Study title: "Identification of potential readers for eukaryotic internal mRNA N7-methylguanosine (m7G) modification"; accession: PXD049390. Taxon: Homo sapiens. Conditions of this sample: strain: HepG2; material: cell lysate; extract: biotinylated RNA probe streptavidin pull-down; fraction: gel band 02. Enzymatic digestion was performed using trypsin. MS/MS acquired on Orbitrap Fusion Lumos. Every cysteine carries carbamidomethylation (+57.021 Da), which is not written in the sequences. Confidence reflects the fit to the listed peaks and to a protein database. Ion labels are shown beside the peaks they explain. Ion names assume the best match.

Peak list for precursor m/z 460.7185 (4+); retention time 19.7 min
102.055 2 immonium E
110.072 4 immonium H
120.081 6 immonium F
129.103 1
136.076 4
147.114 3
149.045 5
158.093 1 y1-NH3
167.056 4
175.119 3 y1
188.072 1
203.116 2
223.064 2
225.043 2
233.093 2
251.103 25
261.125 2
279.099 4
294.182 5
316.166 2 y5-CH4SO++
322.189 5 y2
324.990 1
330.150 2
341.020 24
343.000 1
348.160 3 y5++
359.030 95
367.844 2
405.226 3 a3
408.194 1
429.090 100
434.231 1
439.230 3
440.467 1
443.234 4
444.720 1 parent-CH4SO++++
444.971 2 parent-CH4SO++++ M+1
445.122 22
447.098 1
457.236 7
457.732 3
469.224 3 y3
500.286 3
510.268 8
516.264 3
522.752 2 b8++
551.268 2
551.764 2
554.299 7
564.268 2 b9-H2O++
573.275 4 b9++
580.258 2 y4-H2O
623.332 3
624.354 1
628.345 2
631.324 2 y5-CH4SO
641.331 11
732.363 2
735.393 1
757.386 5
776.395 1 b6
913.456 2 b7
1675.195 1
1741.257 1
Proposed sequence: FERLETHMTPEM[Oxidation]FR, 90%
Mods: oxidation on M12
Formula: C80H122N22O24S2
Monoisotopic mass: 1838.8444 Da
Intensity explained: 12%
Bond coverage: 7 of 13
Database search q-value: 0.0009
From protein: ATP-dependent RNA helicase A (DHX9, Q08211)
Precursor neutral mass: 1838.845 Da
Order not fixed by the main ion series: F1-T6, P10-E11